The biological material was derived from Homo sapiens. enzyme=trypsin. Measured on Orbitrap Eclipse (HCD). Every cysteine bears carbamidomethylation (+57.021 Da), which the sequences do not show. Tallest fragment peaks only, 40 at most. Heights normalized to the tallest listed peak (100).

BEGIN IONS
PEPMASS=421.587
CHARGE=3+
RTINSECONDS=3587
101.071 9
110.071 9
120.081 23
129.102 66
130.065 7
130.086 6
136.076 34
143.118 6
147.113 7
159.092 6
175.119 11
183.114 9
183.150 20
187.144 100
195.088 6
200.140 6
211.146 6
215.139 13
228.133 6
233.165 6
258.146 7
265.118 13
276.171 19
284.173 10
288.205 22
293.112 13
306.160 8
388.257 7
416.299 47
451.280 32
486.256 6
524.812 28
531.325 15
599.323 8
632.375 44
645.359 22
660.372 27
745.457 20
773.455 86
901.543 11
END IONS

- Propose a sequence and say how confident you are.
  * TLFKLEDLRK - 0.99

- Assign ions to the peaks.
  m/z 120.081: immonium F
m/z 129.102: y(1)-H2O
m/z 130.086: y(1)-NH3
m/z 147.113: y(1)
m/z 187.144: a(2)
m/z 200.140: y(3)-NH3++
m/z 215.139: b(2)
m/z 276.171: internal FK
m/z 416.299: y(3)
m/z 451.280: y(7)++
m/z 486.256: internal KLED
m/z 524.812: y(8)++
m/z 531.325: y(4)
m/z 660.372: y(5)
m/z 773.455: y(6)
m/z 901.543: y(7)

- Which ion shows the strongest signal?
  Peak at m/z 187.144, assigned a(2): the first 2 residues (TL), charge 1+, minus CO.